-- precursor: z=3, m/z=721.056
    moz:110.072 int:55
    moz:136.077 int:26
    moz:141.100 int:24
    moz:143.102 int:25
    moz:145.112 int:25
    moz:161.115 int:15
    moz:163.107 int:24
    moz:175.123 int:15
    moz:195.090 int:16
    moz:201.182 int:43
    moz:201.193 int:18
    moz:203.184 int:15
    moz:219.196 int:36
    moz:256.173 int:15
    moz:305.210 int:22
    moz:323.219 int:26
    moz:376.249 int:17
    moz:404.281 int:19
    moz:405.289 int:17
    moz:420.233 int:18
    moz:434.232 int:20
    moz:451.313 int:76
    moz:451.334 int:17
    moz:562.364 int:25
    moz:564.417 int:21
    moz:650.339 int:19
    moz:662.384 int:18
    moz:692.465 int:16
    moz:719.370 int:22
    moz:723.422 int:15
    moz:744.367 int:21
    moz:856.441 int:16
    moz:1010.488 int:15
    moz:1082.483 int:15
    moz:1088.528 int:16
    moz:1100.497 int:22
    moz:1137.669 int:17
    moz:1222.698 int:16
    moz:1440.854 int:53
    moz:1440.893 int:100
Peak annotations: 451.313 y1+; 692.465 y3+; 420.233 b1+; 650.339 b3+; 1100.497 b7+; 1082.483 b7-H2O+; 305.210 tag ion
Proposed peptide: [iTRAQ8plex]-DTESFESLQQQIK[iTRAQ8plex] [0.90]
Modified residues: an iTRAQ 8-plex tag on the N-terminus and an iTRAQ 8-plex tag on K13
Chemical formula: C80[13C]14H153N23[15N]2O32
Calculated monoisotopic mass: 2160.1524 Da
Share of listed intensity explained: 19%
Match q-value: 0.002
Order not shown by the fragments: T2-E3, S4-S7, L8-Q10, Q11-I12

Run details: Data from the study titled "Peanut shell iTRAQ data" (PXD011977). Organism of origin: Arachis hypogaea. Experimental condition: run type: fraction series; material: shell; extract: high-pH reversed-phase peptide fraction; itraq channels: mixed treatment conditions. The peptides come from proteins digested with trypsin. Measured on TripleTOF 5600.